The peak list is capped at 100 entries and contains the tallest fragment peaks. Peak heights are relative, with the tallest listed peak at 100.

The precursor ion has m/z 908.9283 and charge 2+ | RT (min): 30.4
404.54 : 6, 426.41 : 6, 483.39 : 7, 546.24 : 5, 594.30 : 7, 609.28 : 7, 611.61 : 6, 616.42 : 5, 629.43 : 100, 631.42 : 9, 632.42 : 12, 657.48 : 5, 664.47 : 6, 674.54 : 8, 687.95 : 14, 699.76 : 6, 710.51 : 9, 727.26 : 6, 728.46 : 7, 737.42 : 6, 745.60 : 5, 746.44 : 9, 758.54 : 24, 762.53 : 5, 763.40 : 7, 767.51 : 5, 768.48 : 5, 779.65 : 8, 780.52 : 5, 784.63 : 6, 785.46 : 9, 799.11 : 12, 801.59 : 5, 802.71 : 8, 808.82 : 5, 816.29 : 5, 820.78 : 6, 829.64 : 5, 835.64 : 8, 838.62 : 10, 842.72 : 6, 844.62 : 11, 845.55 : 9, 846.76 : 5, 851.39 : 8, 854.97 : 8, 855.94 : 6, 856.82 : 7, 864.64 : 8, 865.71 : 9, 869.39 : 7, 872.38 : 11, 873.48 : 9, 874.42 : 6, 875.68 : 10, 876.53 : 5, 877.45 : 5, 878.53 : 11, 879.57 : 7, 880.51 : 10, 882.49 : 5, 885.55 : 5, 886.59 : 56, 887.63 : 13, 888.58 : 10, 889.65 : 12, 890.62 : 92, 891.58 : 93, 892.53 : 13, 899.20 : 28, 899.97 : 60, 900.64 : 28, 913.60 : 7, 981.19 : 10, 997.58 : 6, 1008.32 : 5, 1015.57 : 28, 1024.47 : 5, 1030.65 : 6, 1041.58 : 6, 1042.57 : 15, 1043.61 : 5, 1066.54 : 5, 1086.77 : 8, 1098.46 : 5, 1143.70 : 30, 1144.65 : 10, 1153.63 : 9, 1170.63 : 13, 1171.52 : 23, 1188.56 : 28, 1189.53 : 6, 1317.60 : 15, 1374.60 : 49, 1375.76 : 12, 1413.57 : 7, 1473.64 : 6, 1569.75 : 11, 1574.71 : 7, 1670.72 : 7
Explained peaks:
  629.43 y6
  758.54 y7
  829.64 y8
  886.59 y9
  1015.57 y10
  1086.77 y11
  1143.70 y12
  1317.60 y13
  1374.60 y14
  687.95 y14++
  1473.64 y15
  737.42 y15++
  1574.71 y16
  674.54 b6
  1188.56 b12
  1413.57 b14
  1569.75 b16
  997.58 y10-H2O
  426.41 b4-NH3
  483.39 b5-NH3
  657.48 b6-NH3
  785.46 b8-NH3
  1041.58 b11-H2O
  1042.57 b11-NH3
  1170.63 b12-H2O
  1171.52 b12-NH3
  899.97 p-H2O++
  887.63 y9 isotope
  1043.61 b11-NH3 isotope
  1144.65 y12 isotope
  1189.53 b12 isotope
  1375.76 y14 isotope
Peptide: QNTVGC[Propionamide]GAEGAEPQGVTK (0.90)
Modified residues: propionamide on C6; Elemental formula: C73H121N23O29S; Mass error: -0.0 ppm; Backbone bonds with an ion: 13 of 17; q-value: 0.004; Protein match: Fructosamine-3-kinase (Fn3k, Q9ER35); Residues: 125-142; Species: Mus musculus; Neutral mass: 1815.842 Da; Order not fixed by the main ion series: Q1-N2, P13-Q14, G15-V16, T17-K18

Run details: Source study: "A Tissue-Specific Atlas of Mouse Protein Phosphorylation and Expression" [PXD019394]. This sample is of Mus musculus origin. Digestion: trypsin. Tandem mass spectra were obtained on LTQ Orbitrap by means of CID fragmentation. Fragment masses are of low resolution, good to about 0.5 m/z.